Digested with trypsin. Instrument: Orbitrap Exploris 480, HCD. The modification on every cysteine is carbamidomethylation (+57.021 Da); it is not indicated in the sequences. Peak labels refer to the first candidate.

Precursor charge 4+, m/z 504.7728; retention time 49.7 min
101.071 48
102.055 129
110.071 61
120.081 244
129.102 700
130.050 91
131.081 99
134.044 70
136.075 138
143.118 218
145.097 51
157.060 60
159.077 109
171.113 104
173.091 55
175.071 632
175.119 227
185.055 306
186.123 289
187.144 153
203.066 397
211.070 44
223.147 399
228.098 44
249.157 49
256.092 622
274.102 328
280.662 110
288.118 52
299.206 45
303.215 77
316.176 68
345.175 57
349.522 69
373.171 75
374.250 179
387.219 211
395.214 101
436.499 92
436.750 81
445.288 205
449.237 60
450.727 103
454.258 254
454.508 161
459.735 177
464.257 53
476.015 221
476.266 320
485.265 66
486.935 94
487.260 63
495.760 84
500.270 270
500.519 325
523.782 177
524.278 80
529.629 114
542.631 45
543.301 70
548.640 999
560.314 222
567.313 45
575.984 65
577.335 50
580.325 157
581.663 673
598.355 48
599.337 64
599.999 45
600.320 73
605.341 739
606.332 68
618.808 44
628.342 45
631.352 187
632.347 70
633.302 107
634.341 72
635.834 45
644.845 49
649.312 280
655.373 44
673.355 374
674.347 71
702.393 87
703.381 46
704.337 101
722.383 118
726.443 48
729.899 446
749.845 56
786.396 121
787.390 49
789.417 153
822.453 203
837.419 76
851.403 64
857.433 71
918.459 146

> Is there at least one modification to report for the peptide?
The answer is no.

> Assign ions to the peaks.
102.06 -> E immonium | 131.08 -> internal SA-28 | 143.12 -> internal AV-28 | 159.08 -> internal SA | 171.11 -> internal AV | 175.07 -> a2 | 175.12 -> y1 | 185.06 -> b2-18 | 186.12 -> internal GK | 203.07 -> b2 | 223.15 -> y4^2 | 256.09 -> b3-18 | 274.10 -> b3 | 280.66 -> y5^2 | 288.12 -> internal ESA | 299.21 -> internal GKL | 303.22 -> y2 | 316.18 -> y6^2 | 345.18 -> a4 | 349.52 -> y10^3 | 373.17 -> b4 | 374.25 -> y3 | 387.22 -> y11^3 | 395.21 -> y8^2 | 436.50 -> y17^4 | 436.75 -> y17^4+i | 445.29 -> y4 | 449.24 -> y13^3 | 450.73 -> y9-18^2 | 454.26 -> y18^4 | 454.51 -> y18^4+i | 459.74 -> y9^2 | 476.02 -> y19^4 | 476.27 -> y19^4+i | 486.94 -> y14^3 | 500.27 -> precursor-18^4 | 500.52 -> precursor-17^4 | 523.78 -> y10^2 | 529.63 -> y15^3 | 548.64 -> y16^3 | 560.31 -> y5 | 580.33 -> y11^2 | 581.66 -> y17^3 | 605.34 -> y18^3 | 631.35 -> y6 | 635.83 -> y12-18^2 | 644.85 -> y12^2 | 673.36 -> y13^2 | 702.39 -> y7 | 729.90 -> y14^2 | 786.40 -> b16^2 | 789.42 -> y8 | 822.45 -> y16^2 | 857.43 -> b9 | 918.46 -> y9

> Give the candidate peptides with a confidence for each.
1) DSAVGKLGELKESAADAAKR (confidence 99%)